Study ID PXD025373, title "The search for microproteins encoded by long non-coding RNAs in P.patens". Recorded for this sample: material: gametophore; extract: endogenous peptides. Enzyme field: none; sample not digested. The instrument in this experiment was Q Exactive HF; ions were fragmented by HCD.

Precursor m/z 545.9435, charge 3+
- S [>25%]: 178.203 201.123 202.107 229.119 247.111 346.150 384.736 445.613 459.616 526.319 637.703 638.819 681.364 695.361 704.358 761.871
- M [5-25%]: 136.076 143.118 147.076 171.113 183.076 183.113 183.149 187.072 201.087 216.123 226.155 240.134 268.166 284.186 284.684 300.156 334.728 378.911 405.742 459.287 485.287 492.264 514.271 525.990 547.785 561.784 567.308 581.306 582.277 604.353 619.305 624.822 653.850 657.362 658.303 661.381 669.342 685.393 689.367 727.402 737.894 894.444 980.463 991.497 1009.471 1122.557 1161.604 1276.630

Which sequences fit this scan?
{"IDAVEKANSGHPGLPM": "99%"}

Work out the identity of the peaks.
201.12 is a2; 229.12 is b2; 247.11 is y2; 268.17 is internal PGL; 300.16 is b3; 514.27 is y5; 561.78 is b11^2+; 619.31 is y12^2+; 638.82 is b13^2+; 695.36 is b14^2+; 704.36 is y14^2+; 727.40 is b7; 761.87 is y15^2+; 980.46 is y10; 1122.56 is b11; 1276.63 is b13

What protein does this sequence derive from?
transketolase (LOC112282252, A0A2K1KHY8), residues 101 to 116; number of other genes with the same peptide: 2.

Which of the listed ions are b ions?
b2, b3, b7, b11, b13 and b14.

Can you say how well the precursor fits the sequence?
Calc. m/z 545.9435, error 0.0 ppm.

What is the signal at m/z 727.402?
The ion at m/z 727.402 is b7, corresponding to the first 7 residues (IDAVEKA), charge 1+.